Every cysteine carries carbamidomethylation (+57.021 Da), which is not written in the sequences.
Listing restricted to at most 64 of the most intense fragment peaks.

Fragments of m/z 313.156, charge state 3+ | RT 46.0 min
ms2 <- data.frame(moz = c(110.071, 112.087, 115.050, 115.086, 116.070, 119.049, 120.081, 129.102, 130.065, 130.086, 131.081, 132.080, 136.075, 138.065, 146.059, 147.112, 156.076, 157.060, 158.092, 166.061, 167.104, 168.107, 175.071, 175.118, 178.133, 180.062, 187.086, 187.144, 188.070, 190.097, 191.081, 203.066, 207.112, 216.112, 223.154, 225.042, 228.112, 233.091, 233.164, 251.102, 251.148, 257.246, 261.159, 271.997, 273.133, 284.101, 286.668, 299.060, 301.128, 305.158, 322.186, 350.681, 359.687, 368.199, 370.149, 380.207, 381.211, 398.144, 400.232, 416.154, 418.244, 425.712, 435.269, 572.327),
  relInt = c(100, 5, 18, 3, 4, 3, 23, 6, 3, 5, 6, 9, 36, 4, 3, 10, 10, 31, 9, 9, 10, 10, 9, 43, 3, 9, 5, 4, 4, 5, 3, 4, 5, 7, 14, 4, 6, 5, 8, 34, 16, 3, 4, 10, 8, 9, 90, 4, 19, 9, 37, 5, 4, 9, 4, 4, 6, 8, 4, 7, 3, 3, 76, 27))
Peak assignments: 175.118 y1, 322.186 y2, 435.269 y3, 572.327 y4, 286.668 y4^2, 368.199 y5^2, 425.712 y6^2, 203.066 b2, 158.092 y1-NH3, 305.158 y2-NH3, 418.244 y3-NH3, 359.687 y5-NH3^2, 175.071 a2, 223.154 HL-CO internal, 233.164 LF-CO internal, 251.148 HL internal, 261.159 LF internal, 273.133 YH-CO internal, 301.128 YH internal, 416.154 DYH internal, 110.071 H immonium, 112.087 R-NH3 immonium, 120.081 F immonium, 136.075 Y immonium
Candidate sequences:
1) SDYHLFR: 0.99
Modifications: none
Elemental formula: C43H60N12O12
Bond coverage: 6 of 6
Protein match: Translation initiation factor eIF4E (DASC09_033030, A0AAV5QMH3)
Order taken from the database: none

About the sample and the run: The peptides come from proteins digested with trypsin. Spectra were acquired by HCD fragmentation; the instrument was Q Exactive.